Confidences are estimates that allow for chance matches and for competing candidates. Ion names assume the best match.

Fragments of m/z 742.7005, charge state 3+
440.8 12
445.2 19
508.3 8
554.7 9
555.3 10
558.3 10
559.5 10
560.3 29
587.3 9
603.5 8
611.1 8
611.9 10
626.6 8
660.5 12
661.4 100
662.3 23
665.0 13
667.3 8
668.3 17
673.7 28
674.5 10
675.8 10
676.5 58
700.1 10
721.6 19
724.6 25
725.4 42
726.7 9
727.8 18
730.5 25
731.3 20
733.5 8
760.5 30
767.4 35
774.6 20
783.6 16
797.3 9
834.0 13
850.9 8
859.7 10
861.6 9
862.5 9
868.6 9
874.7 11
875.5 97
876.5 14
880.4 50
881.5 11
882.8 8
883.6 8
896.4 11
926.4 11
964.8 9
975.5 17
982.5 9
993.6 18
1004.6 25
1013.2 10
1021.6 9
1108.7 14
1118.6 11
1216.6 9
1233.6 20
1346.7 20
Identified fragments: 445.2 (y3); 560.3 (y4); 661.4 (y5); 760.5 (y6); 875.5 (y7); 1004.6 (y8); 1118.6 (y9); 1233.6 (y10); 1346.7 (y11); 730.5 (y12^2); 508.3 (b5); 668.3 (b6); 767.4 (b7); 880.4 (b8); 440.8 (b8^2); 993.6 (b9); 1108.7 (b10); 611.9 (b11^2); 676.5 (b12^2); 783.6 (b14^2); 834.0 (b15^2); 1021.6 (b18^2); 975.5 (b9-H2O); 774.6 (b14-H2O^2); 662.3 (y5+i); 876.5 (y7+i); 881.5 (b8+i)
Top hit: ADK(+8)GQC(cam)VILDNEDVTDFLR(+10) (confidence 99%)
PTMs: a heavy SILAC label on K3, carbamidomethylation on C6 and a heavy SILAC label on R19; Molecular formula: C81[13C]12H150N20[15N]6O34S; Theoretical neutral mass: 2225.0753 Da; Bonds covered: 13 of 18; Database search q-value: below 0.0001; From protein: Cytidylate kinase (cmk, A6QH26); Residues: 69-87; Precursor neutral mass: 2225.080 Da

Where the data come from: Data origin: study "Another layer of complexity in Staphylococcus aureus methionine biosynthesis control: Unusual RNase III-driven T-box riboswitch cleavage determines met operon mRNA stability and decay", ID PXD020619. Derived from Staphylococcus aureus subsp. aureus str. Newman. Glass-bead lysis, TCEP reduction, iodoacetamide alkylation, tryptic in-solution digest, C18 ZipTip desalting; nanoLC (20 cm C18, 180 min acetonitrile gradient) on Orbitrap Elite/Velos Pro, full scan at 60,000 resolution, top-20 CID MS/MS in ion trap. Cleavage enzyme: trypsin. Fragmentation = CID. The fragment scans are low resolution (about ±0.5 m/z).